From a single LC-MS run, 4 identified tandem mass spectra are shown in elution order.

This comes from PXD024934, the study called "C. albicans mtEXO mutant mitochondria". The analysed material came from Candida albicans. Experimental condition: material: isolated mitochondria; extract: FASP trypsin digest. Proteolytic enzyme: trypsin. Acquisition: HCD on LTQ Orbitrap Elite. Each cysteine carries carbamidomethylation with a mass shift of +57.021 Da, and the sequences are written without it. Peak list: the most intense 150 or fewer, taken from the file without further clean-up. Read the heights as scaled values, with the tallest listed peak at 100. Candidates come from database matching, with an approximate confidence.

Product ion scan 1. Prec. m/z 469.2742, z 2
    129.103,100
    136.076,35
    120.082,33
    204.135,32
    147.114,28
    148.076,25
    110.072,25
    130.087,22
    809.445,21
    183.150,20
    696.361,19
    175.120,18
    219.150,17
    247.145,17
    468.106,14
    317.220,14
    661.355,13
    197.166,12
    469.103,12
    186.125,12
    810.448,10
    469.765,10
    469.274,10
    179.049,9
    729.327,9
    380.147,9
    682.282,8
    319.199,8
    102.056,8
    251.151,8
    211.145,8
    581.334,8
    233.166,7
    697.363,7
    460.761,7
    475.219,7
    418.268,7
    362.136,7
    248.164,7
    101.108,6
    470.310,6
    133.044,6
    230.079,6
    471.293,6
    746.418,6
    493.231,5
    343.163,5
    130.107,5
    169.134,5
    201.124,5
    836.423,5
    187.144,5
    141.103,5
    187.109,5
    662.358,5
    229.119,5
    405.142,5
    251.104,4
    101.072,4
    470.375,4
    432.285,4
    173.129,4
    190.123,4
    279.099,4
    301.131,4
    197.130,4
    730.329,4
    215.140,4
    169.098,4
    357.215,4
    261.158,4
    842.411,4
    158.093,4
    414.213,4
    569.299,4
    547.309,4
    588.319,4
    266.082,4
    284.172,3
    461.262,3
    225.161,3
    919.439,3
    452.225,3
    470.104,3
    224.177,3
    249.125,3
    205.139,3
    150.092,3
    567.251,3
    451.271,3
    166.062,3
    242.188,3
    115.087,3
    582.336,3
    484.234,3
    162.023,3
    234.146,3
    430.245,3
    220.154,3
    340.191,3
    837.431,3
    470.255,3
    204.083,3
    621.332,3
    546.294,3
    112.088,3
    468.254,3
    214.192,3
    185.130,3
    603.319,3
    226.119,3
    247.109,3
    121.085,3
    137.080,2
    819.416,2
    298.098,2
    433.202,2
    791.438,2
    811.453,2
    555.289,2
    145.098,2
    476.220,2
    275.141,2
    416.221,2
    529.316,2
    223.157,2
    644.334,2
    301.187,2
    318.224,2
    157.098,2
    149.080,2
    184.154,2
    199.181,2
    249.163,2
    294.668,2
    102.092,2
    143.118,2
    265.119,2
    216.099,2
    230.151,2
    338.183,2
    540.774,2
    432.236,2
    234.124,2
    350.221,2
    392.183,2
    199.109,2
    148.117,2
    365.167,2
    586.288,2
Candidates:
1. KLDYTLGK: high
Fragment annotation: a1+ 101.11; y1-H2O+ 129.10; y1-NH3+ 130.09; y1-H2O+ isotope 130.11; imm Y 136.08; imm Y isotope 137.08; y1+ 147.11; y1+ isotope 148.12; y2-H2O+ 186.13; y2-NH3+ 187.11; y4-NH3++ 201.12; y2+ 204.14; y2+ isotope 205.14; a2+ 214.19; b2-H2O+ 224.18; b2-NH3+ 225.16; b2+ 242.19; y3+ 317.22; y3+ isotope 318.22; b3-NH3+ 340.19; b3+ 357.22; int DYT-H2O 362.14; int DYT 380.15; int LDY 392.18; y4+ 418.27; p-NH3++ 460.76; p-NH3++ isotope 461.26; p++ 469.27; int LDYT 493.23; y5+ 581.33; y5+ isotope 582.34; b5-H2O+ 603.32; b5+ 621.33; y6+ 696.36; y6+ isotope 697.36; b7+ 791.44; y7+ 809.45; y7+ isotope 810.45; y7+ 2nd isotope 811.45

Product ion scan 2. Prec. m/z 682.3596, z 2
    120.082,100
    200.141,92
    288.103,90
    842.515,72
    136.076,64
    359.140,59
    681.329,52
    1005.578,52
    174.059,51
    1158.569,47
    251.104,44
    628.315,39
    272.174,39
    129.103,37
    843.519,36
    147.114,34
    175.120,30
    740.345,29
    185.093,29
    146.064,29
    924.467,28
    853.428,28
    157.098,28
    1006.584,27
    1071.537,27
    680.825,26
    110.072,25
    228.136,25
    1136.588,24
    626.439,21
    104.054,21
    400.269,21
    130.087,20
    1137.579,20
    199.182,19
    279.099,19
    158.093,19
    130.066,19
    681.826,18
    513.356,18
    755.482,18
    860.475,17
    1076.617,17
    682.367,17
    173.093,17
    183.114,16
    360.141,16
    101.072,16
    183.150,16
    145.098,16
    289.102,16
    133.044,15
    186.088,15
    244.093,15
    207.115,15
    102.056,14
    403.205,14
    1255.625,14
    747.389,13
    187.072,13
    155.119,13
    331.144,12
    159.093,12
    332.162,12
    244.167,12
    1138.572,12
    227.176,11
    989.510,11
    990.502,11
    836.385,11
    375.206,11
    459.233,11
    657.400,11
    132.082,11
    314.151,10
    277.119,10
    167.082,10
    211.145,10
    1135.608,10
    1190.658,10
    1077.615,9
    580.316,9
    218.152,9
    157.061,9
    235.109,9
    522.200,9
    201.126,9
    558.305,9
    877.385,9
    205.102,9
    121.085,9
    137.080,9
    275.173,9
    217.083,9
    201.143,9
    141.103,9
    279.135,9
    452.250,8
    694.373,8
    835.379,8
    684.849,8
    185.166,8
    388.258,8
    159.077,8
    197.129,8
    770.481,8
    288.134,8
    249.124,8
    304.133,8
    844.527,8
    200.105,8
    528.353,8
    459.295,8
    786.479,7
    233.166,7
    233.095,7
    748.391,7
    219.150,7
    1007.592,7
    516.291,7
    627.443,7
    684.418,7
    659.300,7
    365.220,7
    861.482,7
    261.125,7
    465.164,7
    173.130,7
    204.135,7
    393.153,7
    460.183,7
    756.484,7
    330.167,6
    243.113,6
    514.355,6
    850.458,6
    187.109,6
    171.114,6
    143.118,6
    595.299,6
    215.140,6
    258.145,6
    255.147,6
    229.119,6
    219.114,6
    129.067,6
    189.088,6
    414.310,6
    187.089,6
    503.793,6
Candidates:
1. (ac)-MNAYSEILKPR: high
Fragment annotation: imm E 102.06; imm M 104.05; imm Y 136.08; imm Y isotope 137.08; a1+ 146.06; y1-NH3+ 158.09; b1+ 174.06; y1+ 175.12; y2-NH3+ 255.15; y2+ 272.17; b2+ 288.10; int SEI 330.17; a3+ 331.14; b3+ 359.14; b3+ isotope 360.14; y3+ 400.27; y4+ 513.36; y4+ isotope 514.36; b4+ 522.20; b10++ 595.30; y5+ 626.44; y5+ isotope 627.44; y6+ 755.48; y6+ isotope 756.48; y7+ 842.52; y7+ isotope 843.52; y7+ 2nd isotope 844.53; y8+ 1005.58; y8+ isotope 1006.58; y8+ 2nd isotope 1007.59; y9+ 1076.62; y9+ isotope 1077.62; y10+ 1190.66

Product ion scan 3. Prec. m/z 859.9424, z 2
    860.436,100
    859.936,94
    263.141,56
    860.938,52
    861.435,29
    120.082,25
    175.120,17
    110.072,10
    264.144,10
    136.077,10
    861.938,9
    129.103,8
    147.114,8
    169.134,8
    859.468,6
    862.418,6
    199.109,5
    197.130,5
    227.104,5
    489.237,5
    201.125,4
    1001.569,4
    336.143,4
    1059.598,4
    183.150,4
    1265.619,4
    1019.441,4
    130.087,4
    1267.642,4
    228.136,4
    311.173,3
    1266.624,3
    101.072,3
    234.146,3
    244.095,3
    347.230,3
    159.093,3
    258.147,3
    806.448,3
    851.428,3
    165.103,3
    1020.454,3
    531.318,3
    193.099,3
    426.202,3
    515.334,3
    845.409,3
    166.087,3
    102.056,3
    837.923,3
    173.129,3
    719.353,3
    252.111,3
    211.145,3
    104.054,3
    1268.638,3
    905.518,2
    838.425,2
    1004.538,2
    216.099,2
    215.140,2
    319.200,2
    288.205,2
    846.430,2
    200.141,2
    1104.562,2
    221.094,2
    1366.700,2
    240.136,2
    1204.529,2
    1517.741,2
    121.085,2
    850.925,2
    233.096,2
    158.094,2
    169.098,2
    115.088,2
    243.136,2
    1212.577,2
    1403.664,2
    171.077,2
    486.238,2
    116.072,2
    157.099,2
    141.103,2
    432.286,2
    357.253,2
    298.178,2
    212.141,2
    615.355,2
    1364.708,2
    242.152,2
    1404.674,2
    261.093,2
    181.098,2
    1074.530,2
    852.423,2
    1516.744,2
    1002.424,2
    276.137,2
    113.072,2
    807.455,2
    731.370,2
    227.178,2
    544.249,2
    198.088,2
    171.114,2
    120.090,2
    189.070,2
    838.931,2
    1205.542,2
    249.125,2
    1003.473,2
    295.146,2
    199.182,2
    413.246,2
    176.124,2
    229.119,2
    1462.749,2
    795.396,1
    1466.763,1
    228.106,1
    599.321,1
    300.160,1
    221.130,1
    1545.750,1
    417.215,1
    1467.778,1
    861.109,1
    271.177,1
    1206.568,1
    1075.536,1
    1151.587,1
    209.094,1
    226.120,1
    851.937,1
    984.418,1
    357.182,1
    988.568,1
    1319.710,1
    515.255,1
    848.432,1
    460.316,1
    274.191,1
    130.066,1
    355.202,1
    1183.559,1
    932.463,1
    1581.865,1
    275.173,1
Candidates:
1. VGTPVNDMVTNMILSK: fairly high
Fragment annotation: imm M 104.05; a2+ 129.10; y1-NH3+ 130.09; y1+ 147.11; b2+ 157.10; y2+ 234.15; b3-H2O+ 240.14; b3+ 258.15; y3+ 347.23; b4+ 355.20; y4+ 460.32; y13++ 731.37; y7+ 806.45; y7+ isotope 807.46; p-NH3++ 851.43; p-NH3++ isotope 851.94; y8+ 905.52; y10+ 1151.59; y11+ 1265.62; y11+ isotope 1266.62; y12+ 1364.71; y14-NH3+ 1545.75

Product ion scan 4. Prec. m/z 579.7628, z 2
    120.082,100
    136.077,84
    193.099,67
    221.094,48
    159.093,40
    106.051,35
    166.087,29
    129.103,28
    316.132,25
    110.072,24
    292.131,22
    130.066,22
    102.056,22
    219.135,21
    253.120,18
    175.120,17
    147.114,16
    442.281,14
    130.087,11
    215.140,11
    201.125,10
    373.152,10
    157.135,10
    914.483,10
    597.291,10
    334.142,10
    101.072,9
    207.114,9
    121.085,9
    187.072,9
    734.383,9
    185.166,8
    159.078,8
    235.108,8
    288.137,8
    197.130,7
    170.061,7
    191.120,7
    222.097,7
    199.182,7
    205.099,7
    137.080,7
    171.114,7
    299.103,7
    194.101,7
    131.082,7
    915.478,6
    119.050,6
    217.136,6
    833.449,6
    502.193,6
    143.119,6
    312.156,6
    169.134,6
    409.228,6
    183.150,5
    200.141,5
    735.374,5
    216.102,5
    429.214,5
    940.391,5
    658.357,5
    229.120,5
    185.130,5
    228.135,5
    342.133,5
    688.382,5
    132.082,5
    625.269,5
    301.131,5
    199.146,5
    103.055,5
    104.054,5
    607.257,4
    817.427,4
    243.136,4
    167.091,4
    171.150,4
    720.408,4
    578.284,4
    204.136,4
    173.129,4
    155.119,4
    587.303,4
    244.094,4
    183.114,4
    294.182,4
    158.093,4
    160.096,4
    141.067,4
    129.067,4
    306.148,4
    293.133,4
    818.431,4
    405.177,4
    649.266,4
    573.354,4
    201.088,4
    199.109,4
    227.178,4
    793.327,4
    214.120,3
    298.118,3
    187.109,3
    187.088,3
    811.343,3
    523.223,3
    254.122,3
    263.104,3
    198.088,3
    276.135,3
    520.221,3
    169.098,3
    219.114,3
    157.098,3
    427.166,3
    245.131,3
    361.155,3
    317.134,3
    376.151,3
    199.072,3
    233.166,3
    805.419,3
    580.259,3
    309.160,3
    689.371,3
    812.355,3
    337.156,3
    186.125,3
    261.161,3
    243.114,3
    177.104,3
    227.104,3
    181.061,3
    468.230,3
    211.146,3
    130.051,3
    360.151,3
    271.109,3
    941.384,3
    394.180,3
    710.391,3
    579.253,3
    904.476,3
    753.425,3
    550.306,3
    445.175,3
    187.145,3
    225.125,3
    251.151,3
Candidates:
1. GYAFGEWELS: high
Fragment annotation: imm E 102.06; y1+ 106.05; imm F 120.08; imm F isotope 121.09; imm Y 136.08; imm Y isotope 137.08; int GE-CO 159.08; imm W 159.09; imm W isotope 160.10; int FG-CO 177.10; int GE 187.07; int AF-CO 191.12; a2+ 193.10; a2+ isotope 194.10; y2-H2O+ 201.13; int FG 205.10; int YA-CO 207.11; int EL-CO 215.14; int AF 219.11; y2+ 219.14; b2+ 221.09; b2+ isotope 222.10; int EL-H2O 225.13; int YA 235.11; int EL 243.14; int AFG 276.14; int EW-CO 288.14; b3+ 292.13; b3+ isotope 293.13; int EW 316.13; int EW isotope 317.13; int FGE 334.14; int GEW 373.15; int AFGE 405.18; int EWE-H2O 427.17; int WEL 429.21; int EWE 445.18; int GEWE 502.19; int FGEW 520.22; b6-H2O+ 607.26; b6+ 625.27; b7-H2O+ 793.33; b7+ 811.34; b8+ 940.39